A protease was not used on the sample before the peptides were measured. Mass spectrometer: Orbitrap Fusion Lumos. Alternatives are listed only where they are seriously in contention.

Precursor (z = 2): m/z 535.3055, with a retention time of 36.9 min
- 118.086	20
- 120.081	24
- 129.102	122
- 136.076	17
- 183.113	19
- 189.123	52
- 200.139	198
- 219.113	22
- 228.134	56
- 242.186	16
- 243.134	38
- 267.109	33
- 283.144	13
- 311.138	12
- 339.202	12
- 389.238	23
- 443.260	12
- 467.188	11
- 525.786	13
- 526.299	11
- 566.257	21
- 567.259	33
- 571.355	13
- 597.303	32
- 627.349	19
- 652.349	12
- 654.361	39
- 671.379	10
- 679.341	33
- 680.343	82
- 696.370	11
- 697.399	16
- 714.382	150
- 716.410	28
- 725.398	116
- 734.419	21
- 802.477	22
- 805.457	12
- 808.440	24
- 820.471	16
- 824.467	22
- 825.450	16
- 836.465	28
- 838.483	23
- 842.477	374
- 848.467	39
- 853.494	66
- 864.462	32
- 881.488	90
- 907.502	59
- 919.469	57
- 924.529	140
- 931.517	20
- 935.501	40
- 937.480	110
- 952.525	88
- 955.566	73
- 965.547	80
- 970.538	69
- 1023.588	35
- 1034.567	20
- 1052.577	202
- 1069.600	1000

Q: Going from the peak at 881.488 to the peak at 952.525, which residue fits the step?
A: The observed gap, 71.037, agrees with the residue mass of alanine (A), 71.037.

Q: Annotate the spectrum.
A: 118.086 [y1] | 120.081 [imm(F)] | 136.076 [imm(Y)] | 189.123 [y2] | 200.139 [a2] | 228.134 [b2] | 339.202 [b3-NH3] | 443.260 [b4] | 526.299 [prec-H2O²⁺] | 571.355 [b5] | 627.349 [y5] | 696.370 [y6-H2O] | 714.382 [y6] | 716.410 [b6-H2O] | 734.419 [b6] | 824.467 [y7-H2O] | 825.450 [y7-NH3] | 842.477 [y7] | 853.494 [a7] | 864.462 [b7-NH3] | 881.488 [b7] | 924.529 [a8] | 935.501 [b8-NH3] | 952.525 [b8] | 955.566 [y8] | 1069.600 [prec]

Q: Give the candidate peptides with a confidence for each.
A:
1) NLKSKYFAV (0.99)

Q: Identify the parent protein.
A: Methionine synthase (MTR, Q99707), residues 1222 to 1230.

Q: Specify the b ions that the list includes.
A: b2, b4, b5, b6, b7 and b8.